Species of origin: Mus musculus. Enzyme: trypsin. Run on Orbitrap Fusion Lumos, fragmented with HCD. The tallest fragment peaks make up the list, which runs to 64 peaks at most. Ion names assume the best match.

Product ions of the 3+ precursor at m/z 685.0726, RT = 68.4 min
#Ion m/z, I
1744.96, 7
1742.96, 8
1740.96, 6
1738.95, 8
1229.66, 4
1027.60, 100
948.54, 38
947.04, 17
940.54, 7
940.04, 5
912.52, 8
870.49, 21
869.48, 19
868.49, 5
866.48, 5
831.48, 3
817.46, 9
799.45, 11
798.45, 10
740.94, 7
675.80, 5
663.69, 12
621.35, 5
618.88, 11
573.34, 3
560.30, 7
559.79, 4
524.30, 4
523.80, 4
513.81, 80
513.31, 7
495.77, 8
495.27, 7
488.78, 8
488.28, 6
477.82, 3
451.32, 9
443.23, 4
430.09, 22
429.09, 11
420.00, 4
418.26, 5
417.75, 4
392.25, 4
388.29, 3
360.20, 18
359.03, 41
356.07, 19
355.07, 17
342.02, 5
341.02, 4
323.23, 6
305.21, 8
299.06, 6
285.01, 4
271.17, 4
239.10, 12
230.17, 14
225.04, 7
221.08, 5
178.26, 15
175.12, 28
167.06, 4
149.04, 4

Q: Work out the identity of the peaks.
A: y1 +R at 175.12, y4 +LRE at 573.34, y6 +ML at 817.46, y8 +PI at 1027.60, y10 +SD at 1229.66, y11^2 +K[+304.2071] at 831.48, b1 +[+304.2071]-S at 392.25, b4^2 +K[+304.2071]SD at 513.81, b6^2 +PI at 618.88, b8^2 +ML at 740.94, b11^2 +LRE at 940.04, y3-NH3 at 443.23, y6-H2O at 799.45, y7-H2O at 912.52, whole tag at 305.21, b11^2+i at 940.54

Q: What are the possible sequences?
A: [+304.2071]-SK[+304.2071]SDPIMLLRER
Probability: 98%
Other candidates: none in contention

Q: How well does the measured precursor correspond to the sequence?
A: The theoretical m/z is 685.0743, which gives an error of -2.5 ppm.

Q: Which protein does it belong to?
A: Pyruvate dehydrogenase E1 component subunit alpha, testis-specific form, mitochondrial (Pdha2, P35487), residues 313 to 324.